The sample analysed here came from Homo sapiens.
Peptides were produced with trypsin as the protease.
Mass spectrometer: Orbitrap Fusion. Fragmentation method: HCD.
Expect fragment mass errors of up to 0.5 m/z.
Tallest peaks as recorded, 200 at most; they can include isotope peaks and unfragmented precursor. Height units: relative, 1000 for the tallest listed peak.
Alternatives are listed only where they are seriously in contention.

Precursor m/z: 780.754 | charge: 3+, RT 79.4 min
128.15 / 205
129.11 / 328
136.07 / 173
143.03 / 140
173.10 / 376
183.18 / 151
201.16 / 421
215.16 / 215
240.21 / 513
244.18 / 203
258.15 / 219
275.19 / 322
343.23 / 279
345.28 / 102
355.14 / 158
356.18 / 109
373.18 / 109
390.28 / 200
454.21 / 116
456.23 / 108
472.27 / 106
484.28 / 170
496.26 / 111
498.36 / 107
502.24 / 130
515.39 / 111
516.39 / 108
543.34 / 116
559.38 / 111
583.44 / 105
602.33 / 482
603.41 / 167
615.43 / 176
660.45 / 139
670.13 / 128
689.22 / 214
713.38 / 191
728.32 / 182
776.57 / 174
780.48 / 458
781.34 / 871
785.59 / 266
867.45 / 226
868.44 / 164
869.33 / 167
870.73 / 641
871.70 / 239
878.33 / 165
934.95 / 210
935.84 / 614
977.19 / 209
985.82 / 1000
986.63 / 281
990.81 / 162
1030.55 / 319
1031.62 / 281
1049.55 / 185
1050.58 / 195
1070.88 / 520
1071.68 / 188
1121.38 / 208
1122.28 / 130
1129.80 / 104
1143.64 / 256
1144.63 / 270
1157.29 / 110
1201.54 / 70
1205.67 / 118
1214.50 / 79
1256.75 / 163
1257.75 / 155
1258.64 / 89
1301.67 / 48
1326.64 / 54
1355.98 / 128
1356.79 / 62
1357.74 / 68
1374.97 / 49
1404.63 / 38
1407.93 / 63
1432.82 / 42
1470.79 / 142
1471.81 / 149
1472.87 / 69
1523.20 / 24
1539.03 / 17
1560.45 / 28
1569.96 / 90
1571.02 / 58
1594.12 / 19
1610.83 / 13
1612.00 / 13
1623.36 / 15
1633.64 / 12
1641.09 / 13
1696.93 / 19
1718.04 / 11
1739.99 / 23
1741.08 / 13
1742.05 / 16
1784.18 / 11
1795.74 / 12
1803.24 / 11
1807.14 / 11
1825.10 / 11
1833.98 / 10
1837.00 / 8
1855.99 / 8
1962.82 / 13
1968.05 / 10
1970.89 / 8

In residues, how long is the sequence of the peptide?
It contains 21 residues.

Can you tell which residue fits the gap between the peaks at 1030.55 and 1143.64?
Measured gap 113.09 versus residue mass 113.08: a match to leucine or isoleucine (L/I).

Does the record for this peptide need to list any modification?
No.

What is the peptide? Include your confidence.
VTGLTEGLVDVILYHQPDDKK 99%

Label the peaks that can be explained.
y2+ = 275.19; y3+ = 390.28; y5+ = 602.33; y7+ = 867.45; y8+ = 1030.55; y9+ = 1143.64; y10+ = 1256.75; y12+ = 1470.79; y13+ = 1569.96; y13++ = 785.59; y15+ = 1739.99; y15++ = 870.73; y16++ = 934.95; y17++ = 985.82; y19++ = 1070.88; y20++ = 1121.38; b2+ = 201.16; b3+ = 258.15; b5+ = 472.27; b15+ = 1610.83; y1-H2O+ = 129.11; y3-NH3+ = 373.18; y6-NH3+ = 713.38; y13-H2O++ = 776.57; b2-H2O+ = 183.18; b3-H2O+ = 240.21; b5-H2O+ = 454.21; b10-H2O++ = 484.28; a2+ = 173.10; a4+ = 343.23; imm. Y = 136.07; y5+ iso1 = 603.41; y10+ iso1 = 1257.75; y12+ iso1 = 1471.81; y13+ iso1 = 1571.02; b15+ iso1 = 1612.00; y15+ iso1 = 1741.08

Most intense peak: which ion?
Assignment for m/z 985.82: y17++, i.e. the last 17 residues (TEGLVDVILYHQPDDKK), charge 2+.